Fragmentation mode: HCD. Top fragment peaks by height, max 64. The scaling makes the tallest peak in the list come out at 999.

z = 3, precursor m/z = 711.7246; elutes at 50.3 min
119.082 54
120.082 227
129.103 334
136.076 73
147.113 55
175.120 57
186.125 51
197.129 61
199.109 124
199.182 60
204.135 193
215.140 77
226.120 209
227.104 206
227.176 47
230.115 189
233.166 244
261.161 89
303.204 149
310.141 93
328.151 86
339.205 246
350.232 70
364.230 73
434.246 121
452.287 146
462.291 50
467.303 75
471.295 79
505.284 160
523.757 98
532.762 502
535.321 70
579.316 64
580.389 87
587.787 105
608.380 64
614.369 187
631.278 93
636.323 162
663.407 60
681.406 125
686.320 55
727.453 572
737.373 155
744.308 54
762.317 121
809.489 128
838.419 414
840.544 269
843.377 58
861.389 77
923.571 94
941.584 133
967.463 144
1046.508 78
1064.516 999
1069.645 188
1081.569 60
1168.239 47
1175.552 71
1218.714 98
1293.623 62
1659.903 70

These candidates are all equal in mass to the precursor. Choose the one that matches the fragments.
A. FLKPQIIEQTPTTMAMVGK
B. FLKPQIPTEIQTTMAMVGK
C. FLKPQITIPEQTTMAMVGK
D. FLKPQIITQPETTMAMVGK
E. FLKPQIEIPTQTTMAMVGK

D. The number of matched b and y ions is 14 for A, 12 for B, 14 for C, 21 for D and 12 for E.

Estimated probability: 99%
Labelled peaks: 120.082 immonium F | 129.103 y1-18 | 147.113 y1 | 186.125 b3-18(2+) | 197.129 internal-IT-18 | 199.109 internal-PE-28 | 199.182 internal-II-28 | 204.135 y2 | 215.140 internal-IT | 226.120 internal-PQ | 227.104 internal-PE | 227.176 internal-II | 230.115 internal-TQ | 233.166 a2 | 261.161 b2 | 303.204 y3 | 310.141 internal-PET-18 | 328.151 internal-PET | 339.205 internal-PQI | 364.230 b6(2+) | 434.246 y4 | 452.287 internal-PQII | 462.291 b8-18(2+) | 467.303 internal-LKPQ | 471.295 b8(2+) | 505.284 y5 | 523.757 y10-18(2+) | 532.762 y10(2+) | 535.321 b9(2+) | 587.787 y11-18(2+) | 614.369 b5 | 631.278 internal-PETTMA | 636.323 y6 | 727.453 b6 | 737.373 y7 | 838.419 y8 | 840.544 b7 | 923.571 b8-18 | 941.584 b8 | 967.463 y9 | 1046.508 y10-18 | 1064.516 y10 | 1069.645 b9 | 1175.552 y11-17 | 1293.623 y12